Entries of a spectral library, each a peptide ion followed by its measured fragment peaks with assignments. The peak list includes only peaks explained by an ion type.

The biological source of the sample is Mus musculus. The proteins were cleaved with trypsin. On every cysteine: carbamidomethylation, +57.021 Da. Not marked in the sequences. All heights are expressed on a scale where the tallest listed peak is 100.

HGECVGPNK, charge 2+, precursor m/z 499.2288
110.072/100 <immonium H>
129.102/56 <y1-H2O>
130.086/14 <y1-NH3>
147.113/24 <y1>
155.080/7 <internal GP>
167.091/8 <a2>
195.088/26 <b2>
212.101/6 <internal PN>
261.153/6 <y2>
269.121/5 <internal GPN>
306.116/7 <b3-H2O>
320.625/6 <b6^2+>
324.126/9 <b3>
341.179/7 <y3-NH3>
358.208/21 <y3>
398.199/4 <y4-NH3>
415.229/28 <y4>
456.161/6 <a4>
484.157/18 <b4>
490.219/5 <precursor-H2O^2+>
490.711/10 <precursor-NH3^2+>
514.295/4 <y5>
555.233/16 <a5>
583.229/23 <b5>
640.250/52 <b6>
674.318/9 <y6>
851.333/11 <b8>
860.392/44 <y8>
Confidence in the match: confident

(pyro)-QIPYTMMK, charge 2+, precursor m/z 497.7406
101.071/10 <immonium Q>
104.053/11 <immonium M>
129.102/55 <y1-H2O>
130.086/30 <y1-NH3>
136.076/29 <immonium Y>
147.113/45 <y1>
183.149/15 <internal IP-CO>
197.128/75 <a2>
211.144/11 <internal IP>
233.096/9 <internal TM>
261.123/19 <y2-NH3>
278.153/32 <y2>
344.160/14 <internal PYT-H2O>
362.171/27 <internal PYT>
376.677/16 <y6-H2O^2+>
385.682/100 <y6^2+>
409.194/17 <y3>
493.211/17 <y4-NH3>
510.241/58 <y4>
673.303/72 <y5>
770.356/34 <y6>
Confidence in the match: confident

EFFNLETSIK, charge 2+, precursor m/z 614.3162
102.055/6 <a1>
120.081/100 <immonium F>
129.102/19 <y1-H2O>
130.086/12 <y1-NH3>
147.113/18 <y1>
249.123/36 <a2>
259.107/7 <b2-H2O>
262.118/12 <internal FN>
277.118/9 <b2>
347.229/8 <y3>
448.275/15 <y4>
559.312/5 <y5-H2O>
577.319/17 <y5>
690.405/18 <y6>
787.412/9 <y7-NH3>
804.446/22 <y7>
951.513/22 <y8>
Confidence in the match: confident

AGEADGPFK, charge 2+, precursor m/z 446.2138
101.071/14 <a2>
102.055/25 <immonium E>
120.081/29 <immonium F>
129.066/19 <b2>
129.102/100 <y1-H2O>
130.086/25 <y1-NH3>
147.113/43 <y1>
448.256/29 <y4>
563.280/14 <y5>
634.319/26 <y6>
763.354/11 <y7>
820.383/17 <y8>
Confidence in the match: confident